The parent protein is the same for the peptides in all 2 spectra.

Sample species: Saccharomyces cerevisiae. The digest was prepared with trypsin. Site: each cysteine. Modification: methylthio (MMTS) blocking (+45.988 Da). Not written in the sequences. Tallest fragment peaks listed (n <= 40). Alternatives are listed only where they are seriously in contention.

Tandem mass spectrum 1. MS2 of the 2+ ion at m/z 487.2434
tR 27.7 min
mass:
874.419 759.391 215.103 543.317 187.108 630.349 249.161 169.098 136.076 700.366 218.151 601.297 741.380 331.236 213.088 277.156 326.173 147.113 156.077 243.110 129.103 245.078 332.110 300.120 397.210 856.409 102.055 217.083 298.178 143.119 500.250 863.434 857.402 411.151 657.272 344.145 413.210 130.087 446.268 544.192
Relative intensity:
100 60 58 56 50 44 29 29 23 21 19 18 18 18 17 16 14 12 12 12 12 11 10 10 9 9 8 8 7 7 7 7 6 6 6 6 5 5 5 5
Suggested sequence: VDESPDIAK
Match confidence: 0.99
Peak assignments: 102.055 [imm(E)], 129.103 [y1-H2O], 130.087 [y1-NH3], 147.113 [y1], 187.108 [a2], 213.088 [int PD], 215.103 [b2], 217.083 [int ES], 218.151 [y2], 245.078 [int DE], 300.120 [int SPD], 326.173 [int PDI], 331.236 [y3], 332.110 [int DES], 344.145 [b3], 397.210 [int PDIA], 446.268 [y4], 543.317 [y5], 630.349 [y6], 741.380 [y7-H2O], 759.391 [y7], 856.409 [y8-H2O], 874.419 [y8]

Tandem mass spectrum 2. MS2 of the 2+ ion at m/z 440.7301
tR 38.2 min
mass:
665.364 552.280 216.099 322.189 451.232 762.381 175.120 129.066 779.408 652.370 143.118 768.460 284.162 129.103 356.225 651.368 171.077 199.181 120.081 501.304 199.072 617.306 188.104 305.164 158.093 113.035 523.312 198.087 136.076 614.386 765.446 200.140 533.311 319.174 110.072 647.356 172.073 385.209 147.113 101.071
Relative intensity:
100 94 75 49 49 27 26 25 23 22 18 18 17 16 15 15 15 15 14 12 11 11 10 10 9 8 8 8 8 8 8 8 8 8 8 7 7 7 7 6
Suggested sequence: TNLTEFR
Match confidence: 0.99
Peak assignments: 120.081 [imm(F)], 158.093 [y1-NH3], 175.120 [y1], 188.104 [a2], 198.087 [b2-H2O], 199.072 [b2-NH3], 216.099 [b2], 305.164 [y2-NH3], 322.189 [y2], 451.232 [y3], 552.280 [y4], 647.356 [y5-H2O], 665.364 [y5], 762.381 [y6-NH3], 779.408 [y6]

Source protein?
Thioredoxin-3, mitochondrial (TRX3, P25372).

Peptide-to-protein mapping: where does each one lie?
TNLTEFR (31-37), VDESPDIAK (82-90).

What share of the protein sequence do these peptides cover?
They cover 16 of 127 residues (13%).